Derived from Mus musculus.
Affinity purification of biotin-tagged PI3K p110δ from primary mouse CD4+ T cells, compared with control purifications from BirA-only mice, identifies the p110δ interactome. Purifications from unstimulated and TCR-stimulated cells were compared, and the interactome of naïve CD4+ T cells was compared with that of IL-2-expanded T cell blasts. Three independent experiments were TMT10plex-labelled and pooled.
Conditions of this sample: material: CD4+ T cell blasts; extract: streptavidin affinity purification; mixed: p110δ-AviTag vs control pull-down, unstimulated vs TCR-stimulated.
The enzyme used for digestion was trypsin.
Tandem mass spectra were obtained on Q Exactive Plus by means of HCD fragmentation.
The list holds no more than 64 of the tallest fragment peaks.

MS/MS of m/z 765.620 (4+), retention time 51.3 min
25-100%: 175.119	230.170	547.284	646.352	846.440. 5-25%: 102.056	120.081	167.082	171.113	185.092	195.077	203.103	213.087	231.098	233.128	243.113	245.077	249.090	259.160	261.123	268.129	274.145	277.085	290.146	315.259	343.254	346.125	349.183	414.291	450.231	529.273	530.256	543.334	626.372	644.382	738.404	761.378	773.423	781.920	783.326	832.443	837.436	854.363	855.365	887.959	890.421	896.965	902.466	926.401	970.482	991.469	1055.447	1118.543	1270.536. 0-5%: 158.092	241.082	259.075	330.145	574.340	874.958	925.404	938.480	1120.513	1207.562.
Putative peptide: [TMT6plex]-LAETEETDK[TMT6plex]SETM[Oxidation]ETEDVPTSSR
Posterior probability: 99%
Runners-up: nothing close
Modified residues: a TMT 6/10/11-plex tag on the N-terminus, a TMT 6/10/11-plex tag on K9 and oxidation on M13
Formula: C119[13C]8H209N29[15N]2O53S
Monoisotopic mass: 3058.4542 Da
Matched intensity: 79%
Bonds covered: 20 of 22
Protein match: Transferrin receptor protein 1 (Tfrc, Q62351)
Protein positions: 101-123
Species: Mus musculus
Measured neutral mass: 3058.451 Da
Fragment assignments: y5 at 547.284; cleaved tag at 230.170; y6 at 646.352; y1 at 175.119; b11²⁺ at 846.440; b9²⁺ at 738.404; y7 at 761.378; b5 at 773.423; b3 at 543.334; y5²⁺ at 274.145; immonium E at 102.056; b12²⁺ at 896.965; y8 at 890.421; y4 at 450.231; b12-H2O²⁺ at 887.959; b4 at 644.382; b1 at 343.254; b2 at 414.291; b10²⁺ at 781.920; int ET-H2O at 213.087; y3 at 349.183; b8 at 1118.543; y5-NH3 at 530.256; b6 at 902.466; y9 at 991.469; int ET at 231.098; int M[Oxidation]E at 277.085; int TM[Oxidation] at 249.090; int ETD at 346.125; b11-H2O²⁺ at 837.436; b4-H2O at 626.372; a1 at 315.259; y5-H2O at 529.273; int ED at 245.077; int ET-CO at 203.103; b13²⁺ at 970.482; y1-NH3 at 158.092; int TDK[TMT6plex] at 574.340; y10 at 1120.513; int M[Oxidation]E-H2O at 259.075; b17²⁺ at 1207.562